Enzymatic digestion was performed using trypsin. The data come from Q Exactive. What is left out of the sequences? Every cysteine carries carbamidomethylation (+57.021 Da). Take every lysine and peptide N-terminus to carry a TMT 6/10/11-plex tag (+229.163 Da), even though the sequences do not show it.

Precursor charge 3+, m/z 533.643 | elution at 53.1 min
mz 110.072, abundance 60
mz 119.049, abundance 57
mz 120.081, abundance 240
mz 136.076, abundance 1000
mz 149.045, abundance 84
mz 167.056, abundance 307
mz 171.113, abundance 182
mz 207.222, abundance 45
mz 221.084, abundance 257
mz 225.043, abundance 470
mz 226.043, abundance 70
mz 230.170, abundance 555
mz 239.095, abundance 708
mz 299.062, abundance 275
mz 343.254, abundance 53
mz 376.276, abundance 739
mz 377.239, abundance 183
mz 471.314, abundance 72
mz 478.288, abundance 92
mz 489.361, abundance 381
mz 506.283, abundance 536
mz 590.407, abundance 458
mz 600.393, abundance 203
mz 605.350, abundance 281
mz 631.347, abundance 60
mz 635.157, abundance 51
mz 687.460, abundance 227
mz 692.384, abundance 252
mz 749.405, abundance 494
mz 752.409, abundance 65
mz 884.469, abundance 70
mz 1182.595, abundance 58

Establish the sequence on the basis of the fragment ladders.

The precursor at m/z 533.643, charge 3+, has a neutral mass of 1597.907 Da.

y series, reading in from the C-terminus, initial value water plus a proton (19.018):
y1 376.276: +357.258 = K(+229.16)
y2 489.361: +113.085 = L/I
y3 590.407: +101.046 = T
y4 687.460: +97.053 = P
Spacing between the final y ion and MH+: 911.45 = a gap, left open

b series | from N-terminus | start H+ (1.007):
b1 377.239: +376.232 = F with the terminal +229.16
b2 506.283: +129.044 = E
b3 605.350: +99.067 = V
b4 692.384: +87.034 = S
b5 749.405: +57.021 = G

Given the precursor mass, the b ion at 749.405 and the y ion at 687.460 break bonds that are 163.06 apart: Y

Assigned peptide FEVSGYPTIK, theoretical mass 1597.912 Da. The mass differences alone cannot distinguish L from I.

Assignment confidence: 0.99
Ion assignments: 376.276 y1, 489.361 y2, 590.407 y3, 687.460 y4, 377.239 b1, 506.283 b2, 605.350 b3, 692.384 b4, 749.405 b5, 478.288 a2, 120.081 imm. F, 136.076 imm. Y, 230.170 tag ion